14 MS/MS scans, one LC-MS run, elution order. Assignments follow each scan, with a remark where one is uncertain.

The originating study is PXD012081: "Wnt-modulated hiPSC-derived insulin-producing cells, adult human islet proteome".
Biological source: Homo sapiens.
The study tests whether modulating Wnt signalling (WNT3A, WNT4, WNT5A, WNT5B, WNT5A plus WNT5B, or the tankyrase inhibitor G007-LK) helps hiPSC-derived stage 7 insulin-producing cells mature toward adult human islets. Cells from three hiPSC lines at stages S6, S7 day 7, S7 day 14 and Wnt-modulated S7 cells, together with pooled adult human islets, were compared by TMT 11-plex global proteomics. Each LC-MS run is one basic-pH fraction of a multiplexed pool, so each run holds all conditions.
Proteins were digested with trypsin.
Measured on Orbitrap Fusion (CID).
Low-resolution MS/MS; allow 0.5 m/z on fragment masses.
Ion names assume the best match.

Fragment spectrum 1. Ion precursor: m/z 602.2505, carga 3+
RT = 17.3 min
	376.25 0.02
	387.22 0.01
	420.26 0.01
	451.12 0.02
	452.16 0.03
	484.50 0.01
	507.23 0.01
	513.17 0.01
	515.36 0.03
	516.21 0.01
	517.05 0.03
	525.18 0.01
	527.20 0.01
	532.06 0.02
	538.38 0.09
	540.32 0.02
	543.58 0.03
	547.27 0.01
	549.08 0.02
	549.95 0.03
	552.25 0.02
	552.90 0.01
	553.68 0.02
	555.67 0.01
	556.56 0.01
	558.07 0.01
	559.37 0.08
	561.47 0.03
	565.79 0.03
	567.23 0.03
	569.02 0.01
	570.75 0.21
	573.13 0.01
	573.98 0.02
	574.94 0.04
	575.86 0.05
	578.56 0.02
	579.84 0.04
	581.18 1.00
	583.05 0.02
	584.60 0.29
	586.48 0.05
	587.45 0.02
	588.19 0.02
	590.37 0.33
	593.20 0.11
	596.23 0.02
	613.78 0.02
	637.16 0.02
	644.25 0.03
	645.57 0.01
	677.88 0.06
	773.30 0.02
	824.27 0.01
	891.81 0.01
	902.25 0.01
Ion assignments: y5 = 637.16, y9^2 = 581.18, b3 +[TMT6plex]-GVE = 515.36, b4 +E = 644.25, b5 +E = 773.30, b8^2 +EED[Cation:Na] = 584.60, b10^2 +GE = 677.88, b3 13C = 516.21
First choice: [TMT6plex]-GVEEEEEDGEM[Oxidation]RE, carrying a sodium ion in place of a proton (+21.982 Da) at an undetermined site, probable

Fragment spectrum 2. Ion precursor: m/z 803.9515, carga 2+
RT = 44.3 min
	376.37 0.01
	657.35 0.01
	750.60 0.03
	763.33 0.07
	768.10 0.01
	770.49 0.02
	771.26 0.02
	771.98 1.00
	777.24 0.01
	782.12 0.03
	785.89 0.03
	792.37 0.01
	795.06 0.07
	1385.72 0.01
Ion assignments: y1 +K[TMT6plex] = 376.37, b4 = 657.35, b5 +L = 770.49, parent-H2O^2 = 795.06
First choice: [TMT6plex]-NAQNLM[Oxidation]QSVK[TMT6plex], favoured

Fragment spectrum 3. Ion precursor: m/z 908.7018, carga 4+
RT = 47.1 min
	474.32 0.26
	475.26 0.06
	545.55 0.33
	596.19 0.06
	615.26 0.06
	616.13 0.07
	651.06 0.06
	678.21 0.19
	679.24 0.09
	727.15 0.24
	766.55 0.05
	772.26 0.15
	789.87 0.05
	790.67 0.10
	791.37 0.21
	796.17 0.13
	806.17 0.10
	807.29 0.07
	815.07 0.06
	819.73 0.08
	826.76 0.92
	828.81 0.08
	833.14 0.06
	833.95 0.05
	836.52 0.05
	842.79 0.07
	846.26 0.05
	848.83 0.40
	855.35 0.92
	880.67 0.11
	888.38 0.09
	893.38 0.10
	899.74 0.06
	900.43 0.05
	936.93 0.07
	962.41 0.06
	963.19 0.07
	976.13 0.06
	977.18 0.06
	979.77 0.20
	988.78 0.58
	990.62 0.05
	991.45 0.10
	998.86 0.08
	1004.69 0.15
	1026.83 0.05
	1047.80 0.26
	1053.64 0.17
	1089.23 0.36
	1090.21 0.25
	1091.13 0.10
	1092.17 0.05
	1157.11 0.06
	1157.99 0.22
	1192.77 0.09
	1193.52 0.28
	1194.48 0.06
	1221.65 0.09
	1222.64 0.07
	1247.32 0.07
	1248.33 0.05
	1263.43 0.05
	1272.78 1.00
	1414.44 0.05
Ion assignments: y4 = 474.32, y6 +GM[Oxidation] = 678.21, y7 +Q = 806.17, y10 +P[Oxidation]GL = 1089.23, y10^2 = 545.55, y12 +GT = 1247.32, y17^2 = 828.81, y20^2 +PP[Oxidation]G = 962.41, y21^2 +G = 991.45, b14^2 = 791.37, b15^2 +A = 826.76, b16^2 +G = 855.35, b19^2 +PP[Oxidation]G = 988.78, b23^2 = 1157.99, b24^2 +A = 1193.52, b25^2 +G = 1221.65, y4 13C = 475.26, y6 13C = 679.24, y10 13C = 1090.21, y12 13C = 1248.33
First choice: [TMT6plex]-GGAGP[Oxidation]P[Oxidation]GPEGGK[TMT6plex]GAAGPP[Oxidation]GPP[Oxidation]GAAGTP[Oxidation]GLQGM[Oxidation]P[Oxidation]GER, outside chance; [TMT6plex]-GGAGPP[Oxidation]GP[Oxidation]EGGK[TMT6plex]GAAGPP[Oxidation]GPP[Oxidation]GAAGTP[Oxidation]GLQGM[Oxidation]P[Oxidation]GER, outside chance; [TMT6plex]-GGAGP[Oxidation]P[Oxidation]GPEGGK[TMT6plex]GAAGPP[Oxidation]GP[Oxidation]PGAAGTP[Oxidation]GLQGM[Oxidation]P[Oxidation]GER, outside chance
Too few site-determining ions to place the modification firmly.

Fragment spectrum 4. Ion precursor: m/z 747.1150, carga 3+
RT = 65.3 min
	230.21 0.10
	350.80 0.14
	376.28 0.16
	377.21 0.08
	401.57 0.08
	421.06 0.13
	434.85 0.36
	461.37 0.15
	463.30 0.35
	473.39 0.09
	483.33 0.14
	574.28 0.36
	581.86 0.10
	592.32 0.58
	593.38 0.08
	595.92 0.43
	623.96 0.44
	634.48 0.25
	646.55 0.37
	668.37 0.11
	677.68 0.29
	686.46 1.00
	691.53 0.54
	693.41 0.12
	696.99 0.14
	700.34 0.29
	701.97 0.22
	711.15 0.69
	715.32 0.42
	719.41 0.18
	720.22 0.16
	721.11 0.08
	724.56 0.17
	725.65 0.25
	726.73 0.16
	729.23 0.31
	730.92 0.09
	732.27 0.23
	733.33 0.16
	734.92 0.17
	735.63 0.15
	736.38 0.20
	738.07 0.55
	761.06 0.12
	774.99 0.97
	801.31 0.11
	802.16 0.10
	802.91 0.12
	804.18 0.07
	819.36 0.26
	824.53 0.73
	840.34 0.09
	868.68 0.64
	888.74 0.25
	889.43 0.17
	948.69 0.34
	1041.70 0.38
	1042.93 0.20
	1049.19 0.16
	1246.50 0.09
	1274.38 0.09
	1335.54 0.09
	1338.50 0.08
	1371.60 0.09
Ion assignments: y1 +K[TMT6plex] = 376.28, y2 +S = 463.30, y3 +E = 592.32, y4 +V = 691.53, y5 +Q = 819.36, y6 +E = 948.69, y10 = 1371.60, y10^2 = 686.46, b2 +[TMT6plex]-IK[TMT6plex] = 700.34, b2^2 = 350.80, b4 +PA = 868.68, b4^2 = 434.85, b5^2 +P = 483.33, b7^2 +PQ = 595.92, b8^2 +T = 646.55, b9^2 +E = 711.15, b10^2 +Q = 774.99, b11^2 +V = 824.53, b12^2 +E = 889.43, b9-H2O^2 = 701.97, y3 13C = 593.38
First choice: [TMT6plex]-IK[TMT6plex]PAPPQTEQVESK[TMT6plex], secure

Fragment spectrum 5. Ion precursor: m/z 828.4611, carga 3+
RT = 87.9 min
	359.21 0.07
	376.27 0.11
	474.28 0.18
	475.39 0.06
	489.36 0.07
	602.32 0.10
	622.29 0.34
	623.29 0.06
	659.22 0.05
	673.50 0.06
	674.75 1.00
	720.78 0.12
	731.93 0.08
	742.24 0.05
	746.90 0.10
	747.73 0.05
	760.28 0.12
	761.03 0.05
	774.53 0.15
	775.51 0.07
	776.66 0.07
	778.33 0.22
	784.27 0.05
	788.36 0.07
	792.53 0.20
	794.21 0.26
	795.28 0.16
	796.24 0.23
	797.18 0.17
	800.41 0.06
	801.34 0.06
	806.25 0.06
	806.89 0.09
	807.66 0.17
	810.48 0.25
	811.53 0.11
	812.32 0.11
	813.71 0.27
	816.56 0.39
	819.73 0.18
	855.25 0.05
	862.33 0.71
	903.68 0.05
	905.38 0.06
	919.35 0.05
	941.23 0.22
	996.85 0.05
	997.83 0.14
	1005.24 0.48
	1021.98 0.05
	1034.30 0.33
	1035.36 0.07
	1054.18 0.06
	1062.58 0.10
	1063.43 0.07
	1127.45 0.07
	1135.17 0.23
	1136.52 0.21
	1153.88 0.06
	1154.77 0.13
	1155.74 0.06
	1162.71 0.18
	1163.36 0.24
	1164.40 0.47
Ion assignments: y1 +K[TMT6plex] = 376.27, y2 +I = 489.36, y4 +AI = 673.50, y5 +T = 774.53, y8^2 +K[TMT6plex]ES = 674.75, y9^2 +D = 731.93, y10^2 +Y = 813.71, y11^2 +P = 862.33, y15^2 = 1005.24, y16^2 +D = 1062.58, b2 +[TMT6plex]-ED = 474.28, b5 +GAG = 659.22, b6 +T = 760.28, b10^2 = 746.90, b13^2 +EST = 905.38, b15^2 +AI = 997.83, b4 or y3 = 602.32, y13^2 or b14^2 = 941.23, b2 13C = 475.39, y5 13C = 775.51
First choice: [TMT6plex]-EDGAGTPYDK[TMT6plex]ESTAIIK[TMT6plex] via the M+1 peak, secure

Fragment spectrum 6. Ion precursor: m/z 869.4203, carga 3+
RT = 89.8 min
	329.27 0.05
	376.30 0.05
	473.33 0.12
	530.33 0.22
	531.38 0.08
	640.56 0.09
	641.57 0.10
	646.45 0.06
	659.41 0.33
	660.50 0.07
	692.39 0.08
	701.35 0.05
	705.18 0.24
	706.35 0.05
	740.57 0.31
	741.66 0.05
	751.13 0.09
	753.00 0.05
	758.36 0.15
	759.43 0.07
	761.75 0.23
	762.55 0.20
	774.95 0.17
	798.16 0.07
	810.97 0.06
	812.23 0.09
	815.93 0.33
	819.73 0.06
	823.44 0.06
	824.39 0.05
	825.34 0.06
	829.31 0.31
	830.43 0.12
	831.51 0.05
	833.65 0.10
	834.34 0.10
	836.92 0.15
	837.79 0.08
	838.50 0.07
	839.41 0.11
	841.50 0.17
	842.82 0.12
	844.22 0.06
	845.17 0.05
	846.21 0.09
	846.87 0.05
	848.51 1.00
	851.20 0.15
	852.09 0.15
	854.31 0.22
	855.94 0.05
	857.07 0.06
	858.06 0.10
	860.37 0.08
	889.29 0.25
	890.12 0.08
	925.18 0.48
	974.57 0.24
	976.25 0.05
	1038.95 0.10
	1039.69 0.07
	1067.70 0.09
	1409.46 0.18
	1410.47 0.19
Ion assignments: y1 +K[TMT6plex] = 376.30, y2 +P = 473.33, y3 +G = 530.33, y4 +E = 659.41, y5 +V = 758.36, y6 +A = 829.31, y11^2 = 842.82, b4 = 692.39, b7^2 +DDK[TMT6plex] = 640.56, b8^2 +E = 705.18, b9^2 +A = 740.57, b10^2 +C[Trioxidation] = 815.93, b11^2 +F = 889.29, b12^2 +A = 925.18, b13^2 +V = 974.57, b14^2 +E = 1038.95, b15^2 +G = 1067.70, y3 13C = 531.38, y4 13C = 660.50, y5 13C = 759.43, y6 13C = 830.43
First choice: [TMT6plex]-C[Carbamidomethyl]C[Carbamidomethyl]AADDK[TMT6plex]EAC[Trioxidation]FAVEGPK[TMT6plex], probable

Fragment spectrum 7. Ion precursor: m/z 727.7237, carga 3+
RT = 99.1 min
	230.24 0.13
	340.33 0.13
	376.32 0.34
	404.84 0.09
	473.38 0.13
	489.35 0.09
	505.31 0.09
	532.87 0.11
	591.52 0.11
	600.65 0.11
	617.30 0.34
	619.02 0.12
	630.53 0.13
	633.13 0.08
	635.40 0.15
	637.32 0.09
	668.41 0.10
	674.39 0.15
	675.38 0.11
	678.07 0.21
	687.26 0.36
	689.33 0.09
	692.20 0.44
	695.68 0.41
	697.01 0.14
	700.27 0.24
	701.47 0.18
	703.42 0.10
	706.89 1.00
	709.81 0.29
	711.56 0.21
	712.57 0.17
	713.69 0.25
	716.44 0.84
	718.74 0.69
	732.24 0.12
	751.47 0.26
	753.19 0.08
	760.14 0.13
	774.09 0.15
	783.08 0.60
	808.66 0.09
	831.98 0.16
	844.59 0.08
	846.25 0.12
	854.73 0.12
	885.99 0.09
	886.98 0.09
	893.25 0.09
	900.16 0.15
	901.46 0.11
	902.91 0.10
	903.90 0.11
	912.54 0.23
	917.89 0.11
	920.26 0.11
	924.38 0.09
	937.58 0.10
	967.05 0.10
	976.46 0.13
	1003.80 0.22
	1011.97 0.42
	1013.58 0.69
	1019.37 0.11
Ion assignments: y1 +K[TMT6plex] = 376.32, y3^2 +FR = 340.33, y4 +E = 808.66, y5 +E = 937.58, y8^2 +SLV = 619.02, y9^2 +V = 668.41, y11^2 +N[Deamidated]N = 783.08, b4 = 617.30, b5 +N[Deamidated] = 732.24, b6 +N = 846.25, b7^2 +V = 473.38, b11^2 = 687.26
First choice: [TMT6plex]-SQGDN[Deamidated]NVSLVEEFRK[TMT6plex], probable; [TMT6plex]-SQGDNN[Deamidated]VSLVEEFRK[TMT6plex], outside chance
Too few site-determining ions to place the modification firmly.

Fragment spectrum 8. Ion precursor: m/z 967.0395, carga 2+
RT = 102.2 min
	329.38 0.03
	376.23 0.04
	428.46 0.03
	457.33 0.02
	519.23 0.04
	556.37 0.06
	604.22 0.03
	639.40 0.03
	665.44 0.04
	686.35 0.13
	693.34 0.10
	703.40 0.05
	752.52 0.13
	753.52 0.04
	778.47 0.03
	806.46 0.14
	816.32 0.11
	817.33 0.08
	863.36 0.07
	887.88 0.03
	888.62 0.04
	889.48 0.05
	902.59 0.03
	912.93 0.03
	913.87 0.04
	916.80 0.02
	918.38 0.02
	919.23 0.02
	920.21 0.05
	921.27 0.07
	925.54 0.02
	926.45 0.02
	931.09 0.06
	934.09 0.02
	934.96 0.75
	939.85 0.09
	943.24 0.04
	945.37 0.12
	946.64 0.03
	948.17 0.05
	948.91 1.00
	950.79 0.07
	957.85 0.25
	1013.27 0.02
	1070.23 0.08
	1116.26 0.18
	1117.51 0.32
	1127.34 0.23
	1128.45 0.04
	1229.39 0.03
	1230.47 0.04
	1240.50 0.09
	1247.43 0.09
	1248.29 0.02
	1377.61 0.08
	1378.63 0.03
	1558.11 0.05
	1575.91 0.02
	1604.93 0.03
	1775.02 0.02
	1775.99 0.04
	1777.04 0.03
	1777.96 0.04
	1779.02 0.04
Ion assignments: y1 +K[TMT6plex] = 376.23, y5 = 863.36, y6 +G = 920.21, y8 +PV = 1116.26, b2 +[TMT6plex]-QV = 457.33, b3 +M[Oxidation] = 604.22, b4 +V = 703.40, b5 +I = 816.32, b4-NH3 = 686.35
First choice: [TMT6plex]-QVM[Oxidation]VIPVGPTC[Carbamidomethyl]EK[TMT6plex] via the M+1 peak, secure

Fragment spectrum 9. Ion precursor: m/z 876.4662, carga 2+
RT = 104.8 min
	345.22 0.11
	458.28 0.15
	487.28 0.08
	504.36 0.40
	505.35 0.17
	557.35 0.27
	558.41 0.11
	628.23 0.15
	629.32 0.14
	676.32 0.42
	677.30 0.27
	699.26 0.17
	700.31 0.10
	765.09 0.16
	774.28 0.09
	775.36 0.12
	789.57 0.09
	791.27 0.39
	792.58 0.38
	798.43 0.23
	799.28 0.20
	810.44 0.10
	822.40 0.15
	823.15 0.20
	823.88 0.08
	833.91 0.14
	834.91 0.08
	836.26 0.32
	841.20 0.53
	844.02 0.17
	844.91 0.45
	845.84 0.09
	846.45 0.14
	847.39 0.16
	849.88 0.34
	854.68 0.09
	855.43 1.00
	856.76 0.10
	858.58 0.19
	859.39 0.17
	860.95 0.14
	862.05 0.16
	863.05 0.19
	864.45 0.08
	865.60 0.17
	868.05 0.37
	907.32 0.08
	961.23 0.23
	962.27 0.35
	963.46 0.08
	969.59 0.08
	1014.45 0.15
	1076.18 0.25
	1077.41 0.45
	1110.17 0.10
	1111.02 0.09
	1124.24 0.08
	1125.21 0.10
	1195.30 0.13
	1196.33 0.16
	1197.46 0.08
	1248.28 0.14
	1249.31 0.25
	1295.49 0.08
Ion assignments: y2 +QK[TMT6plex] = 504.36, y4 +GD = 676.32, y5 +N[Deamidated] = 791.27, y8 +AFD = 1124.24, y9 +A = 1195.30, b1 +[TMT6plex]-D = 345.22, b2 +L = 458.28, b3 +V = 557.35, b4 +A = 628.23, b5 +A = 699.26, b6 +F = 846.45, b7 +D = 961.23, b10 +N[Deamidated]GD = 1248.28, y2-NH3 = 487.28, y5-NH3 = 774.28, y2 13C = 505.35, b3 13C = 558.41
First choice: [TMT6plex]-DLVAAFDN[Deamidated]GDQK[TMT6plex], secure

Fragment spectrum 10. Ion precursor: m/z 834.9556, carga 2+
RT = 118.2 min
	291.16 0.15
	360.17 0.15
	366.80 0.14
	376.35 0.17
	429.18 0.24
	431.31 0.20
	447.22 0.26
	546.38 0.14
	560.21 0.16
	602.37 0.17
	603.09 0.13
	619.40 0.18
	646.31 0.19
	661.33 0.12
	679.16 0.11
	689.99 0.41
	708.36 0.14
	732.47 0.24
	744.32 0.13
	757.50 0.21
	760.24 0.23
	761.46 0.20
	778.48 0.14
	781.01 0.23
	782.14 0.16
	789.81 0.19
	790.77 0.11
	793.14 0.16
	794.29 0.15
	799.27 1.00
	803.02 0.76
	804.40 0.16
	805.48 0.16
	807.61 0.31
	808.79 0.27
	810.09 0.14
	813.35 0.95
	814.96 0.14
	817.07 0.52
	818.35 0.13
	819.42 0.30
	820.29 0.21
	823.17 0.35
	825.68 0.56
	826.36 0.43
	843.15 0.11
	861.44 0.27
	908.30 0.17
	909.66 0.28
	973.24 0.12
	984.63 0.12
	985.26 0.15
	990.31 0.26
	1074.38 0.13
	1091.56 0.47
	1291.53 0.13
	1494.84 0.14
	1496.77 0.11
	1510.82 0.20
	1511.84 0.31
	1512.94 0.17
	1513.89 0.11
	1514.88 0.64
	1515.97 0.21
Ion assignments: no ion series assigned
First choice: unknown

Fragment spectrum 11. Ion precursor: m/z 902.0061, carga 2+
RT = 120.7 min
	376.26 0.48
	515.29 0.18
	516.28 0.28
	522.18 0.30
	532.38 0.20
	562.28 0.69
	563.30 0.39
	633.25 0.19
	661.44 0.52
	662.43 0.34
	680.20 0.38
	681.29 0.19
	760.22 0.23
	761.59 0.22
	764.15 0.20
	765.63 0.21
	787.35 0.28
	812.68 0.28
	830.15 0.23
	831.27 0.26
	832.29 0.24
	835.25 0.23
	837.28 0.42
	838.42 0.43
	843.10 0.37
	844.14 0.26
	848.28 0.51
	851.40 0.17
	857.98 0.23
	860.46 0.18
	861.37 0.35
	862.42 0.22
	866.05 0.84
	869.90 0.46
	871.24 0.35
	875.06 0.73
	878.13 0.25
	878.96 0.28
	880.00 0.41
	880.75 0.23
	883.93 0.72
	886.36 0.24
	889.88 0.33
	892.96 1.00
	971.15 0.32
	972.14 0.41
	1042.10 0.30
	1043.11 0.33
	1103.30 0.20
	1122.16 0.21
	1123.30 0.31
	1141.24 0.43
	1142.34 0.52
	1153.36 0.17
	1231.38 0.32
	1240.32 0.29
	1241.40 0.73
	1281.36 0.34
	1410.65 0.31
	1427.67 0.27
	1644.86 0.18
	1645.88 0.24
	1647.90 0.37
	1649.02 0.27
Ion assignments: y1 +K[TMT6plex] = 376.26, y3 +VW = 661.44, y4 +V = 760.22, y5 +A = 831.27, y7 +YQ[Deamidated] = 1123.30, y9 +SA = 1281.36, y10 +E = 1410.65, b2 +[TMT6plex]-YE = 522.18, b4 +SA = 680.20, b5 +Y = 843.10, b6 +Q[Deamidated] = 972.14, b7 +A = 1043.11, b8 +V = 1142.34, b9 +V = 1241.40, b10 +W = 1427.67, y2 or y7^2 = 562.28, parent-H2O^2 = 892.96, b4 13C = 681.29
First choice: [TMT6plex]-YESAYQ[Deamidated]AVVWK[TMT6plex], favoured; [TMT6plex]-YESAYQAVVWK[TMT6plex] via the M+1 peak, outside chance
The extra dalton could be deamidation or an isotope peak.

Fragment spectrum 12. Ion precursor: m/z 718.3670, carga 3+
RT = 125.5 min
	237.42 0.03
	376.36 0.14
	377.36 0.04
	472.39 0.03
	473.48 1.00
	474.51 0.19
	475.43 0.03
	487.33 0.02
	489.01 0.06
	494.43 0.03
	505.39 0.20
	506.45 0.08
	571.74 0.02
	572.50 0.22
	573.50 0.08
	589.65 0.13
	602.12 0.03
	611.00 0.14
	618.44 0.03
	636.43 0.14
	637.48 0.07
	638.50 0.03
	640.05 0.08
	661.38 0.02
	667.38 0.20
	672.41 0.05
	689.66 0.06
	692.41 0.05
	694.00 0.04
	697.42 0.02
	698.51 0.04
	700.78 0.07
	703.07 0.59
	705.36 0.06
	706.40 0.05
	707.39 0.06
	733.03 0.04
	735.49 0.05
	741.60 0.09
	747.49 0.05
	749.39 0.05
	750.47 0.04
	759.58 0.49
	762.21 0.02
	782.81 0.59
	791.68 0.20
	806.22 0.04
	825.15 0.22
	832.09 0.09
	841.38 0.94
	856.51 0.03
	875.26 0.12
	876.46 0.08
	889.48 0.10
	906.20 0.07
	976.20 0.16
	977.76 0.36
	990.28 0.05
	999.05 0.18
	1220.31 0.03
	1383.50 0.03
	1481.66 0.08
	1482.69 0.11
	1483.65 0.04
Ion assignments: y1 +K[TMT6plex] = 376.36, y2 +E = 505.39, y3 +M = 636.43, y4 +L = 749.39, y8^2 = 589.65, b8^2 = 611.00, b9^2 +L = 667.38, b10^2 +A = 703.07, b11^2 +L = 759.58, b12^2 +M = 825.15, b13^2 +E = 889.48, y2-H2O = 487.33, y3-H2O = 618.44, b10-H2O^2 = 694.00, y1 13C = 377.36, y2 13C = 506.45, y3 13C = 637.48
First choice: [TMT6plex]-NNQFN[Deamidated]QDELALMEK[TMT6plex], uncertain; [TMT6plex]-N[Deamidated]NQFNQDELALMEK[TMT6plex], outside chance; [TMT6plex]-NN[Deamidated]QFNQDELALMEK[TMT6plex], outside chance; [TMT6plex]-NNQFNQ[Deamidated]DELALMEK[TMT6plex], outside chance
Too few site-determining ions to place the modification firmly.

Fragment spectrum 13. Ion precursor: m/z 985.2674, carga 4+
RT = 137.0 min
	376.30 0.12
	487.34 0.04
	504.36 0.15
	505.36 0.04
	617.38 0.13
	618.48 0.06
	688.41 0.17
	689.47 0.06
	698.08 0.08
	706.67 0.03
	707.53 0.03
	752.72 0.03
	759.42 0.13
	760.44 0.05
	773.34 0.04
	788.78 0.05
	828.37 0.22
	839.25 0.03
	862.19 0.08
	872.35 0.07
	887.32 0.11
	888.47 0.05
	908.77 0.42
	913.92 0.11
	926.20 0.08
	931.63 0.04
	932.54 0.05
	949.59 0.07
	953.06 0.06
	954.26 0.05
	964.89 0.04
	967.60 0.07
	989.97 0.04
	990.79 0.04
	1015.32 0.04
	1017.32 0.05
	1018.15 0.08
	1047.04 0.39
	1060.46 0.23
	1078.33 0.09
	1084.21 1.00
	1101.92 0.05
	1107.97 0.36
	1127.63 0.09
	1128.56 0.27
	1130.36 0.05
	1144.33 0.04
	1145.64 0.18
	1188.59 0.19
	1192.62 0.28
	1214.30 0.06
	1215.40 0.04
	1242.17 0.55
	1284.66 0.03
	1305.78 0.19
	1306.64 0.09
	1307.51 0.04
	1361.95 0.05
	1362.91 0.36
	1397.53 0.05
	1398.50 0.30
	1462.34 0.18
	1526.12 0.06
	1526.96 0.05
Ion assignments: y1 +K[TMT6plex] = 376.30, y2 +Q = 504.36, y3 +L = 617.38, y4 +A = 688.41, y5 +A = 759.42, y6 +Q = 887.32, y17^2 = 1107.97, b8 = 1284.66, b14^2 = 1047.04, b16^2 +YQ = 1192.62, b17^2 +V = 1242.17, b19^2 +QL = 1362.91, b20^2 +A = 1398.50, b21^2 +Q = 1462.34, b22^2 +Q = 1526.12, y2-NH3 = 487.34, b15^2 or a7 = 1128.56, y2 13C = 505.36, y3 13C = 618.48, y4 13C = 689.47, y5 13C = 760.44, y6 13C = 888.47
First choice: [TMT6plex]-QLQEQHYQQ[Deamidated]YM[Oxidation]QQLYQVQLAQQQAALQK[TMT6plex], outside chance; [TMT6plex]-Q[Deamidated]LQEQHYQQYM[Oxidation]QQLYQVQLAQQQAALQK[TMT6plex], outside chance; [TMT6plex]-QLQEQHYQQYM[Oxidation]Q[Deamidated]QLYQVQLAQQQAALQK[TMT6plex], outside chance; [TMT6plex]-QLQEQHYQ[Deamidated]QYM[Oxidation]QQLYQVQLAQQQAALQK[TMT6plex], outside chance
Too few site-determining ions to place the modification firmly.

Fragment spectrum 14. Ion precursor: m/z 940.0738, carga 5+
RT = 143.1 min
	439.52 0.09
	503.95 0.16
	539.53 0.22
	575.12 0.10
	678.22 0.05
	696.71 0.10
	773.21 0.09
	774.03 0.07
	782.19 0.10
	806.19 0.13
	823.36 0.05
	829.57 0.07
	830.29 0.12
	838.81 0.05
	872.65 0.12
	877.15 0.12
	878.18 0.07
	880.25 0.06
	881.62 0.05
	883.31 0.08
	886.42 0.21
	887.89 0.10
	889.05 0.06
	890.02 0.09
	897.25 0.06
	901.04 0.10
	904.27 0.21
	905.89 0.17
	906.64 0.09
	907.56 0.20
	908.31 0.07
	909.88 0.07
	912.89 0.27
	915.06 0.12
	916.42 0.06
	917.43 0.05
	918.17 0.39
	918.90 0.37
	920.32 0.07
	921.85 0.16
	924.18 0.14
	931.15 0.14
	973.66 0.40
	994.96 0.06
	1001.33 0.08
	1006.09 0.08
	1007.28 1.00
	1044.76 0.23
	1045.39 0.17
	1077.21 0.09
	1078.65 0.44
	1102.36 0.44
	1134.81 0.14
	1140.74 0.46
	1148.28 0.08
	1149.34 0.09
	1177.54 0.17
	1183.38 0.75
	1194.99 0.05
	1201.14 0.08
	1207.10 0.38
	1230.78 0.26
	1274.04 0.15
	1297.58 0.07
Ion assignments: y17^3 = 872.65, y20^3 +TTT = 973.66, y21^3 +T = 1007.28, y23^3 +TL = 1078.65, y24^3 +A = 1102.36, y25^3 +D = 1140.74, y26^3 +Q = 1183.38, y27^3 +A = 1207.10, y28^3 +A = 1230.78, y29^3 +E = 1274.04, y30^3 +A = 1297.58, b4 = 678.22, b5 +Q = 806.19
First choice: [TMT6plex]-EFGDQAEAAQDATLTTTTFQNEDEK[TMT6plex]NK[TMT6plex]EVYM[Oxidation]TPLR via the M+1 peak, favoured; [TMT6plex]-EFGDQAEAAQDATLTTTTFQNEDEK[TMT6plex]NK[TMT6plex]EVYMTP[Oxidation]LR via the M+1 peak, outside chance
Too few site-determining ions to place the modification firmly.